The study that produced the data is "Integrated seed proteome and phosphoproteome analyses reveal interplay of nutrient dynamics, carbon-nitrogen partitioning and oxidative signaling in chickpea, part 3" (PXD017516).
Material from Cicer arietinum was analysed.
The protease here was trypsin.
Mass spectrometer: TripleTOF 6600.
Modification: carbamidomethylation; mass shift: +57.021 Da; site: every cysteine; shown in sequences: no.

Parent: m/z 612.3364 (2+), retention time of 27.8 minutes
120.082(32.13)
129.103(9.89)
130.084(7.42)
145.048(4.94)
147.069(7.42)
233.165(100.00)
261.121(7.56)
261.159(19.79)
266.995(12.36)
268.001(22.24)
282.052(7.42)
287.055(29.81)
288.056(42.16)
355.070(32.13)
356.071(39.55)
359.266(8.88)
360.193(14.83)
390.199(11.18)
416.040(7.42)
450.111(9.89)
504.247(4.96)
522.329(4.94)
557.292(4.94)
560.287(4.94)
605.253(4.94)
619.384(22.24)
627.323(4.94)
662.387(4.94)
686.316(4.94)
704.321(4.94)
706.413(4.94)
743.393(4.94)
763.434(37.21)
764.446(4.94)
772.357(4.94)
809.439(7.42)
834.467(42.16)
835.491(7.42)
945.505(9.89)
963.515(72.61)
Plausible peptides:
  FIEAGSPYVLK (prob. 0.99)
Elemental formula: C59H90N12O16
Monoisotopic mass: 1222.6598 Da
Precursor error: -1.2 ppm
Bonds covered: 7 of 10
Protein: Uncharacterized protein LOC101497983 (LOC101497983, A0A1S2YMI5)
Protein positions: 266-276
Species: Cicer arietinum
Precursor neutral mass: 1222.658 Da
Annotated peaks: 233.165 (a2), 963.515 (y9), 834.467 (y8), 763.434 (y7), 120.082 (F immonium), 619.384 (y5), 261.159 (b2), 360.193 (PYV internal), 390.199 (b3), 129.103 (y1-H2O), 945.505 (y9-H2O), 359.266 (y3), 261.121 (PY internal), 130.084 (y1-NH3), 522.329 (y4), 706.413 (y6)